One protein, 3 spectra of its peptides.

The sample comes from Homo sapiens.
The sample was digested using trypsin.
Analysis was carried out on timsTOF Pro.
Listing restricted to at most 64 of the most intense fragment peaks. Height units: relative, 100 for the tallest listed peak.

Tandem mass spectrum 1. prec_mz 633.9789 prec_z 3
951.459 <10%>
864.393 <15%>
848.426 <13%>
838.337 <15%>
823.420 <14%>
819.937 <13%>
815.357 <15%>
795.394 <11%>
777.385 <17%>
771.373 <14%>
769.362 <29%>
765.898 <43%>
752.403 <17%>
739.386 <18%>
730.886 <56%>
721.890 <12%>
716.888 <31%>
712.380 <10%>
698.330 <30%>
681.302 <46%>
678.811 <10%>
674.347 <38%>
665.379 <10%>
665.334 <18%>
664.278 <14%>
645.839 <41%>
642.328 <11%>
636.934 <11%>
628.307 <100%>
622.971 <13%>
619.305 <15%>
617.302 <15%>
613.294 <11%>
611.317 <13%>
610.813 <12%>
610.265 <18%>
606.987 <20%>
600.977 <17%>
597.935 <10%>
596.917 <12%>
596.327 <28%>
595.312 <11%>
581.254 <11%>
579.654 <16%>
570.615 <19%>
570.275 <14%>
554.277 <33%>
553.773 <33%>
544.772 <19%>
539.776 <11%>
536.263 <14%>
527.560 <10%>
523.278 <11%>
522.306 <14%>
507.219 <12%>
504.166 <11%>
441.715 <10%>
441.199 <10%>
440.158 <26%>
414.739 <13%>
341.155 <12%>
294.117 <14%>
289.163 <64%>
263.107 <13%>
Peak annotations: 289.163: y2, 440.158: y3, 610.265: y5, 681.302: y6, 341.155: y6^2, 698.330: b6, 769.362: b7, 553.773: b10^2, 645.839: b12^2, 674.347: b13^2, 730.886: b14^2, 664.278: y6-17, 642.328: y12-18^2, 581.254: b5-18, 544.772: b10-18^2, 721.890: b14-18^2, 628.307: precursor-17^3, 554.277: b10^2 iso1
Interpretation: SSHTWVALSHIAGLC(+47.98)NR
Posterior probability: 90%

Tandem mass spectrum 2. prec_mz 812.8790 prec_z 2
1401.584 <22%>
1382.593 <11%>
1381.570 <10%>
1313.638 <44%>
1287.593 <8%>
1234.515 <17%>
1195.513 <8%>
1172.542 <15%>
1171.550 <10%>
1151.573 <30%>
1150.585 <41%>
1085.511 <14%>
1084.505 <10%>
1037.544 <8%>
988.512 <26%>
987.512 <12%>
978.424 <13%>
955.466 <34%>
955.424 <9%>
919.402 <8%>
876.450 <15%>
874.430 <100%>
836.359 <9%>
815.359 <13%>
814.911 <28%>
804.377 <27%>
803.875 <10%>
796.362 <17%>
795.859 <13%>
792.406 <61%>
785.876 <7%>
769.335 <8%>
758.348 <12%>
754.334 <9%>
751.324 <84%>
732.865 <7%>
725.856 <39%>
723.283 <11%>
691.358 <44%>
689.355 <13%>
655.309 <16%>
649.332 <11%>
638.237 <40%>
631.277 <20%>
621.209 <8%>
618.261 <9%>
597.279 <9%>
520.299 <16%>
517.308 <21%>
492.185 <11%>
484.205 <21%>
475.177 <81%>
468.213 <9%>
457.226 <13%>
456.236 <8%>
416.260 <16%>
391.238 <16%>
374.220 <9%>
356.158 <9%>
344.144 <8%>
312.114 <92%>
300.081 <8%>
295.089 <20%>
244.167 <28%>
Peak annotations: 244.167: y2, 391.238: y3, 874.430: y7, 987.512: y8, 1150.585: y9, 1313.638: y10, 725.856: y11^2, 312.114: b2, 475.177: b3, 638.237: b4, 751.324: b5, 1234.515: b9, 1381.570: b10, 803.875: precursor-18^2, 804.377: precursor-17^2, 484.205: int(PEEQ), 631.277: int(PEEQF)
Interpretation: C(+71.04)HYYLPEEQFPK
Posterior probability: 99%

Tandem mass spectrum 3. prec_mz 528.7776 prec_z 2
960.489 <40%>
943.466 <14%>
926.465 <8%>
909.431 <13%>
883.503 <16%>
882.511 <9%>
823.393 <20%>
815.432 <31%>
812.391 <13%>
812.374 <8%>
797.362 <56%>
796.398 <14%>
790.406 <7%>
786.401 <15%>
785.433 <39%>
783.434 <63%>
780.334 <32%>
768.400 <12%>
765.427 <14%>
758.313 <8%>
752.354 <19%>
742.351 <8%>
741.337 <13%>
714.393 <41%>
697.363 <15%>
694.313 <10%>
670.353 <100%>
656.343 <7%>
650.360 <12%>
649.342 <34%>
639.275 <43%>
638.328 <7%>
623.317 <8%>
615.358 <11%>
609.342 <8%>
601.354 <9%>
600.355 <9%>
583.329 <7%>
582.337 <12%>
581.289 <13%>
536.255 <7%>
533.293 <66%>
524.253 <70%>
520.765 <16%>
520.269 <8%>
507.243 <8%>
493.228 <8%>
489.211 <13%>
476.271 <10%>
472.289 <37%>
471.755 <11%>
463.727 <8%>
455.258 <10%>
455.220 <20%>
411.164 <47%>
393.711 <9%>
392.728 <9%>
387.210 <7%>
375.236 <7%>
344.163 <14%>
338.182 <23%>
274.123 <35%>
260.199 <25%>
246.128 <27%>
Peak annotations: 260.199: y2, 476.271: y4, 533.293: y5, 670.353: y6, 783.434: y7, 882.511: y8, 274.123: b2, 387.210: b3, 581.289: b5, 797.362: b7, 765.427: y7-18, 246.128: a2, 520.269: precursor-17^2, 411.164: int(HGTD)
Interpretation: C(+71.04)VIHGTDLK
Posterior probability: 99%

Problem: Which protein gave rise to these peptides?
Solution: Sodium/potassium-transporting ATPase subunit alpha-3 (ATP1A3, P13637).

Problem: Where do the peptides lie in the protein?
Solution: SSHTWVALSHIAGLCNR (404-420), CHYYLPEEQFPK (546-557), CVIHGTDLK (653-661).

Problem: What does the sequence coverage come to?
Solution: That is 38 of 1013 residues, so 4%.